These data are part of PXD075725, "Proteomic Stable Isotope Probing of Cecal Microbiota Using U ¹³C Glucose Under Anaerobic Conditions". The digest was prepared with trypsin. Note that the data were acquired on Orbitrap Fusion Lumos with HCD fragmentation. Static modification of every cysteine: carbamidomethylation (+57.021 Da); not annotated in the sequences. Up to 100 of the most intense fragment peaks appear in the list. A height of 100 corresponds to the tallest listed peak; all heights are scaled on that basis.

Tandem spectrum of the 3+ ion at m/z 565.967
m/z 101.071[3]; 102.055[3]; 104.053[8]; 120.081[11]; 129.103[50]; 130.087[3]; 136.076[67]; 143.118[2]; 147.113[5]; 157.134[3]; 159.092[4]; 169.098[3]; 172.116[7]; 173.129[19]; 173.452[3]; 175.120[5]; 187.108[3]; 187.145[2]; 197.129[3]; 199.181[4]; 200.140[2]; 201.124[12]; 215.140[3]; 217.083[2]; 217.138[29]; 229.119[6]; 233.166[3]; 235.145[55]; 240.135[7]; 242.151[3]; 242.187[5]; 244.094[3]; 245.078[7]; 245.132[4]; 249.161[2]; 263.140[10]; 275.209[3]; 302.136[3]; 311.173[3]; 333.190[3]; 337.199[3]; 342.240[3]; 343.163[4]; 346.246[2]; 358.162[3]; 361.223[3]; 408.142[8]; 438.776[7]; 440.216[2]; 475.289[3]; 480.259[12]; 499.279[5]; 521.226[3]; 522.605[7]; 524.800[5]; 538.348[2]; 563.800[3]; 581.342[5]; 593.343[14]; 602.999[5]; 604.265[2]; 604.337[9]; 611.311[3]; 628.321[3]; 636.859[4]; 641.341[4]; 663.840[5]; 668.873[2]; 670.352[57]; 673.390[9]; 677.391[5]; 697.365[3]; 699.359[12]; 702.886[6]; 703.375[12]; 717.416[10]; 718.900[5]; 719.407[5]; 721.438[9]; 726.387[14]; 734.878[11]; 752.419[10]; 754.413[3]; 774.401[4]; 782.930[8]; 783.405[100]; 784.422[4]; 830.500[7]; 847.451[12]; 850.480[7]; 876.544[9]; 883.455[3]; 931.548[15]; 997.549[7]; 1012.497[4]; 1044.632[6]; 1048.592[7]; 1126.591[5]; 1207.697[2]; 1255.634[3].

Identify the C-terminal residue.
Lysine (K).

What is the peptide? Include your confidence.
MLDEYLTLLEEAKK
Confidence: high

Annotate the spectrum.
147.113: y1 | 275.209: y2 | 346.246: y3 | 475.289: y4 | 604.337: y5 | 717.416: y6 | 830.500: y7 | 931.548: y8 | 1044.632: y9 | 1207.697: y10 | 668.873: y11++ | 726.387: y12++ | 782.930: y13++ | 245.132: b2 | 129.103: y1-H2O | 130.087: y1-NH3 | 217.138: a2 | 358.162: internal-LDE | 408.142: internal-DEY | 521.226: internal-LDEY | 102.055: Imm-E | 104.053: Imm-M | 136.076: Imm-Y

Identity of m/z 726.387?
m/z 726.387 is y12++: the last 12 residues (DEYLTLLEEAKK), charge 2+.

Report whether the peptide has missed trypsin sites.
No cut occurred after K13, so the count is 1.

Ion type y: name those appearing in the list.
y1, y2, y3, y4, y5, y6, y7, y8, y9, y10, y11, y12 and y13.